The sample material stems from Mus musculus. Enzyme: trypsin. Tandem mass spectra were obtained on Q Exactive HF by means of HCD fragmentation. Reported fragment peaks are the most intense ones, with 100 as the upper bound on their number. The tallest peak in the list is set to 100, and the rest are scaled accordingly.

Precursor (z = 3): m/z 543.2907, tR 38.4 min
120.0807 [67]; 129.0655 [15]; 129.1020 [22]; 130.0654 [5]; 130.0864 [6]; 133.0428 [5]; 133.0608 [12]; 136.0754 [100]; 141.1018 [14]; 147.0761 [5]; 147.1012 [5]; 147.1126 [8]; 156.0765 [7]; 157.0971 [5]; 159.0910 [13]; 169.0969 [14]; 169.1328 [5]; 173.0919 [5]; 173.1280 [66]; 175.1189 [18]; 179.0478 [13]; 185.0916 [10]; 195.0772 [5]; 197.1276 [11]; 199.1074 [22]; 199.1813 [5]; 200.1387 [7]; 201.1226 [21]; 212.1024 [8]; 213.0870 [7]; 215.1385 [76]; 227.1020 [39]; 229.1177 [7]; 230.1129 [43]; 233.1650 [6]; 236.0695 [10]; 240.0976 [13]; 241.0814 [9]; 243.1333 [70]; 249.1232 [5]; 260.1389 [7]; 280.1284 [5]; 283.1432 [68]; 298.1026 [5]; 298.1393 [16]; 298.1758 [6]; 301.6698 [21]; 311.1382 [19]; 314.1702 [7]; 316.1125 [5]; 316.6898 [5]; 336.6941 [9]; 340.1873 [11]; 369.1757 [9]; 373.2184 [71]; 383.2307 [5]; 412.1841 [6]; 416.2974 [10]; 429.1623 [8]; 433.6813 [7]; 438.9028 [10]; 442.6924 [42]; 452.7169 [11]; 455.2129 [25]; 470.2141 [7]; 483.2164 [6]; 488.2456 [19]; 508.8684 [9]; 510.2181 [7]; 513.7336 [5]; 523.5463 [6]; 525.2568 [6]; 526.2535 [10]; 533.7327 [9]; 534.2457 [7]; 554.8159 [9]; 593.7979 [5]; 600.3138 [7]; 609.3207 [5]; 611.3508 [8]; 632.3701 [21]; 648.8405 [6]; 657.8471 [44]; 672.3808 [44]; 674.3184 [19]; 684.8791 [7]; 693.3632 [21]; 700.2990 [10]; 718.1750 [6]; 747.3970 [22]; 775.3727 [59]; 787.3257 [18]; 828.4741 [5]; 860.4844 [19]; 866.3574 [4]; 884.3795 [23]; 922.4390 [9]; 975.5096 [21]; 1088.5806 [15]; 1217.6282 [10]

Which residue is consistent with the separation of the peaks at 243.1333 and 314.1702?
A gap of 71.0369 fits alanine (A), residue mass 71.0371.

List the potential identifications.
- LEAPELDLDSELRK (99%)

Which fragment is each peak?
147.1126: y1 | 416.2974: y3 | 632.3701: y5 | 316.6898: y5²⁺ | 747.3970: y6 | 860.4844: y7 | 975.5096: y8 | 1217.6282: y10 | 609.3207: y10²⁺ | 657.8471: y11²⁺ | 438.9028: y11³⁺ | 693.3632: y12²⁺ | 243.1333: b2 | 314.1702: b3 | 129.1020: y1-H2O | 130.0864: y1-NH3 | 200.1387: y3-NH3²⁺ | 600.3138: y10-H2O²⁺ | 648.8405: y11-H2O²⁺ | 215.1385: a2 | 280.1284: int. EAP-H2O | 298.1393: int. EAP | 340.1873: int. PEL | 455.2129: int. PELD